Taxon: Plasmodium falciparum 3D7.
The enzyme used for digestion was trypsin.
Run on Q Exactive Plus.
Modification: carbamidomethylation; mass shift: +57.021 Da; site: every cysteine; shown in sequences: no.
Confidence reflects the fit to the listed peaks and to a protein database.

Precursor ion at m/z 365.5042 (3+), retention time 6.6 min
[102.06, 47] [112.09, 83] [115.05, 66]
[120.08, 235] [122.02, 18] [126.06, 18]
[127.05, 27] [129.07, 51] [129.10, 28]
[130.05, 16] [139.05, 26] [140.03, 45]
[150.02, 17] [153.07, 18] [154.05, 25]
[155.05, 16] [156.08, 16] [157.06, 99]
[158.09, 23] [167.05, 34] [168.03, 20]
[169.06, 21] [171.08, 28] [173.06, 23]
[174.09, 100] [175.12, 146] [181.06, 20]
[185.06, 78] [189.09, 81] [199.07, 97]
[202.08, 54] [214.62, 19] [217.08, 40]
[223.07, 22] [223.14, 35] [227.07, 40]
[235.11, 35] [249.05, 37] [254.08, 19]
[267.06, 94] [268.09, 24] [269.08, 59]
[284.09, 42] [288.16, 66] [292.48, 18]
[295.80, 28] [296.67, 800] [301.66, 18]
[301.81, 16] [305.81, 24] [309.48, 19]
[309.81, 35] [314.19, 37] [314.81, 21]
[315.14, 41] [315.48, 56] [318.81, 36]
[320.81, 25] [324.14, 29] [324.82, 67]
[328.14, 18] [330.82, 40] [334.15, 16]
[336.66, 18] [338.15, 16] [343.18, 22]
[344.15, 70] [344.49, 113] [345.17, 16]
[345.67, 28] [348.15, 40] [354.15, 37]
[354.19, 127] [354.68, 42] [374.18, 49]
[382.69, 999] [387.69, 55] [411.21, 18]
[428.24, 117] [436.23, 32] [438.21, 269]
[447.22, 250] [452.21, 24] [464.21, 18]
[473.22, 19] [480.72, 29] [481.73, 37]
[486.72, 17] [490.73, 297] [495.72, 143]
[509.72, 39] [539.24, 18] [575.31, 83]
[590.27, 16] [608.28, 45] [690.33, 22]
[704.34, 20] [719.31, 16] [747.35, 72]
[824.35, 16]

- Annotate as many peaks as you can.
  175.12 = y1, 223.14 = y3²⁺, 296.67 = y4²⁺, 354.19 = y5²⁺, 382.69 = y6²⁺, 447.22 = y7²⁺, 490.73 = y8²⁺, 202.08 = b2, 158.09 = y1-NH3, 314.19 = y2-NH3, 428.24 = y3-NH3, 214.62 = y3-NH3²⁺, 575.31 = y4-NH3, 288.16 = y4-NH3²⁺, 690.33 = y5-NH3, 345.67 = y5-NH3²⁺, 747.35 = y6-NH3, 374.18 = y6-NH3²⁺, 438.21 = y7-H2O²⁺, 481.73 = y8-H2O²⁺, 185.06 = b2-NH3, 174.09 = a2, 173.06 = int(GD), 189.09 = int(SE-CO), 199.07 = int(SE-H2O), 217.08 = int(SE), 102.06 = immonium E, 112.09 = immonium R-NH3, 120.08 = immonium F

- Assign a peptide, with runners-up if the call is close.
  NSEGDFNRR
Confidence: high
Alternative assignments: none found

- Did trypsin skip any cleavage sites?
  The sequence shows 1: after R8.

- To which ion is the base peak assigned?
  For m/z 382.69, the assignment is y6²⁺: the last 6 residues (GDFNRR), charge 2+.

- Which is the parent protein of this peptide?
  TMEM205-like domain-containing protein (PF3D7_1237700, Q8I546), residues 90 to 98.

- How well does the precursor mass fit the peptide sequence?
  From the calculated m/z, 365.5040, an error of +0.6 ppm follows.